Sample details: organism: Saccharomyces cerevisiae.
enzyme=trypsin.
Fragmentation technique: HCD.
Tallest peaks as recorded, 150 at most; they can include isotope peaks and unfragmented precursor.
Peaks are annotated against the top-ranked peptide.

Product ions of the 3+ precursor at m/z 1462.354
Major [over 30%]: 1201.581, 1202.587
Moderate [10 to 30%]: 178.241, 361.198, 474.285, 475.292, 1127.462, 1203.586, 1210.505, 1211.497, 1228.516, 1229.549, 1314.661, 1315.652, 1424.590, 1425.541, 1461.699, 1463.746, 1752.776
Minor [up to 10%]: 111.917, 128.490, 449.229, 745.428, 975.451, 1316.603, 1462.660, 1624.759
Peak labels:
* 361.198 = y2
* 474.285 = y3
* 745.428 = y6
* 1201.581 = y10
* 1314.661 = y11
* 1624.759 = y13
* 1127.462 = b10
* 1228.516 = b11
* 1210.505 = b11-18
* 475.292 = y3 isotope
* 1202.587 = y10 isotope
* 1203.586 = y10 2nd isotope
Potential peptides:
- ETVHESNSGWTPVYVTDNLATMSIQYM(ox)LPEDDSAIIWR | 55%
- something unlisted | 45%
Observed mass: 4384.040 Da